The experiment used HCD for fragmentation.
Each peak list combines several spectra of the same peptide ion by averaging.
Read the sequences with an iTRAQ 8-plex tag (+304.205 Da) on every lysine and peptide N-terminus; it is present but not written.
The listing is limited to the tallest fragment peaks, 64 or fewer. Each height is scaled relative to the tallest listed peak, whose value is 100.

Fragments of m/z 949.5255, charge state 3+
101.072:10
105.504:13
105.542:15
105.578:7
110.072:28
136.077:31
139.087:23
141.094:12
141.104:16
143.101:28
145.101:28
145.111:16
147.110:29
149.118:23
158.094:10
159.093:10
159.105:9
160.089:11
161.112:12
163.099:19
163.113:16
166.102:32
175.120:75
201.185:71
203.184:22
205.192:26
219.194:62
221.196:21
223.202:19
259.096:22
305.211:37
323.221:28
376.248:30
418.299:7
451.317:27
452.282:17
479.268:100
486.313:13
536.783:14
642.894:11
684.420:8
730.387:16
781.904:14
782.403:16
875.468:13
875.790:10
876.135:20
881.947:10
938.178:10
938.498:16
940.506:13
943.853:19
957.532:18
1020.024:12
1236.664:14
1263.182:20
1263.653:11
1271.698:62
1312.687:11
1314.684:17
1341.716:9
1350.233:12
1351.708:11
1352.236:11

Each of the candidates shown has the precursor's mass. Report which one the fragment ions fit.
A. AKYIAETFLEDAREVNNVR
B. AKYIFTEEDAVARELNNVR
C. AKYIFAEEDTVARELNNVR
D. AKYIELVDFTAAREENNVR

Best fit: A
Counting the matched b and y ions gives 13 for A, 6 for B, 6 for C and 6 for D.

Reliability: 0.99
Interpreted peaks:
y1 175.120
y6 730.387
y8 957.532
y8++ 479.268
y9++ 536.783
y11 1314.684
y13++ 781.904
y15++ 881.947
y16++ 938.498
y17++ 1020.024
b1 376.248
b3++ 486.313
b6++ 642.894
y1-NH3 158.094
y8-NH3 940.506
b7-H2O++ 684.420
precursor-NH3+++ 943.853
imm Y 136.077
intact tag 305.211
y13++ isotope 782.403